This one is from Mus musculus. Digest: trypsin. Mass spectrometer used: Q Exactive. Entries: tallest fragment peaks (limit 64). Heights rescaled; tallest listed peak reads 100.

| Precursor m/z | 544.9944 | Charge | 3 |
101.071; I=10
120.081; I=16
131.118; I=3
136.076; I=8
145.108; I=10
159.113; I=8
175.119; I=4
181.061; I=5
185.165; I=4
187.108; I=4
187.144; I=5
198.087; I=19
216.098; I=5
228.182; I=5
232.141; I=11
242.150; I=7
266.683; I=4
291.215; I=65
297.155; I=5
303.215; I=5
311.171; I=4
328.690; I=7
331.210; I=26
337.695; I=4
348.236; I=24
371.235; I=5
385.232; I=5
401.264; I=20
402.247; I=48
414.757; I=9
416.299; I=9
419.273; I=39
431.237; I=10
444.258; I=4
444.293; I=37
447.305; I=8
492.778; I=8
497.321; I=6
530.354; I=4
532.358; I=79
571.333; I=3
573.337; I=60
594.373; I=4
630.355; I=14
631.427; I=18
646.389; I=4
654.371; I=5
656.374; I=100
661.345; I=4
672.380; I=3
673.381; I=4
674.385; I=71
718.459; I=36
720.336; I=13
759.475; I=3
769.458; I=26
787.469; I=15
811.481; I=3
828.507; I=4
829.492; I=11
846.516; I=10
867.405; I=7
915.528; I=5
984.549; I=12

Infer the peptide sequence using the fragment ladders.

Neutral precursor mass: 1631.961 Da, from m/z 544.9944 at charge 3+.

y series, read from the C-terminus, starting from water plus a proton (19.018):
y1 291.215: +272.197 = K(+144.10)
y2 419.273: +128.058 = Q
y3 532.358: +113.085 = L/I
y4 631.427: +99.069 = V
y5 718.459: +87.032 = S
y6 846.516: +128.057 = Q
How far from the last y ion to MH+? 786.45 = a gap, left open

b ions: N-terminus first, starting mass one proton (1.007):
b1 232.141: +231.134 = S with the terminal +144.10
b2 331.210: +99.069 = V
b3 444.293: +113.083 = L/I
b4 573.337: +129.044 = E
b5 674.385: +101.048 = T
b6 787.469: +113.084 = L/I
b7 915.528: +128.059 = Q

The matched sequence, (itraq4)-SVLETIQSVLQK(itraq4), has a theoretical mass of 1631.970 Da. Caveat: nothing in these steps tells L from I.

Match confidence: near certain, 99%
Fragment assignments: 101.071: imm Q; 145.108: intact tag; 159.113: SV-CO internal; 187.108: SV internal; 198.087: QS-H2O internal; 216.098: QS internal; 232.141: b1; 242.150: IQ internal; 266.683: y3^2; 291.215: y1; 303.215: a2; 331.210: b2; 401.264: y2-H2O; 402.247: y2-NH3; 414.757: y6-H2O^2; 416.299: a3; 419.273: y2; 444.293: b3; 532.358: y3; 573.337: b4; 631.427: y4; 646.389: a5; 656.374: b5-H2O; 674.385: b5; 718.459: y5; 759.475: a6; 769.458: b6-H2O; 787.469: b6; 828.507: y6-H2O; 829.492: y6-NH3; 846.516: y6; 915.528: b7; 984.549: b8-H2O